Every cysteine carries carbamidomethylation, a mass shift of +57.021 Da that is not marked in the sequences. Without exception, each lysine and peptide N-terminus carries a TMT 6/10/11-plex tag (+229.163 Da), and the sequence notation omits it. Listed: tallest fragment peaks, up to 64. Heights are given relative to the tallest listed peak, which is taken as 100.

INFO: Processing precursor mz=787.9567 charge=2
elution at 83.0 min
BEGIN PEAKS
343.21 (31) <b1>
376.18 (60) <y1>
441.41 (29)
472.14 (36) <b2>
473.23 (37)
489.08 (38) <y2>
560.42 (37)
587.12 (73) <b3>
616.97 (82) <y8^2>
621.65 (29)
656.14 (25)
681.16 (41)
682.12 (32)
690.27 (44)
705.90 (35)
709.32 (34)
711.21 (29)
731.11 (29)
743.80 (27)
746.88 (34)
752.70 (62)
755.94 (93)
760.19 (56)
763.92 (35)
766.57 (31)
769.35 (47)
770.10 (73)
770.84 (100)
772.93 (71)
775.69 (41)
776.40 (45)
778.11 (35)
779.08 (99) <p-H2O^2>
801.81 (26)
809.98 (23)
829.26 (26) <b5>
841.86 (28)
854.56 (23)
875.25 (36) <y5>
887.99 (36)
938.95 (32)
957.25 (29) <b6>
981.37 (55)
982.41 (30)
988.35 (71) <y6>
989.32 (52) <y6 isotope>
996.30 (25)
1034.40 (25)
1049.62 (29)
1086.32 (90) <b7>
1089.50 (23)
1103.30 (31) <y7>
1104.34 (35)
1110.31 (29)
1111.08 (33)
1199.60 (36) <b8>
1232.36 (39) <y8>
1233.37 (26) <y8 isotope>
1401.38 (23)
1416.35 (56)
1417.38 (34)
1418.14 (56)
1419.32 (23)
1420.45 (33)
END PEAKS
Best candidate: IEDLEQEIK (prob. 0.99)
Chemical formula: C64[13C]8H121N13[15N]2O23
Error: +1.2 ppm
Matched intensity: 32%
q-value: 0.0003
Organism: Homo sapiens
Stretches of unproven order: none

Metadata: Taxon: Homo sapiens. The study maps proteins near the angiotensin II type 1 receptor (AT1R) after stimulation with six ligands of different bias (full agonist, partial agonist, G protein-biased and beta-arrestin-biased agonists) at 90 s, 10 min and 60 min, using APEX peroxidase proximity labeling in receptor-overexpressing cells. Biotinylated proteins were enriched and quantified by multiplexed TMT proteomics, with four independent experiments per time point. Sample conditions: material: cells (streptavidin-enriched proximity-labeled proteins); genotype: doxycycline-inducible AT1R-APEX overexpression; extract: biotin-streptavidin enrichment; method: TMT multiplexed labeling, Orbitrap. Enzyme: trypsin. Fragmented using CID. Fragment m/z values are accurate only to about 0.5.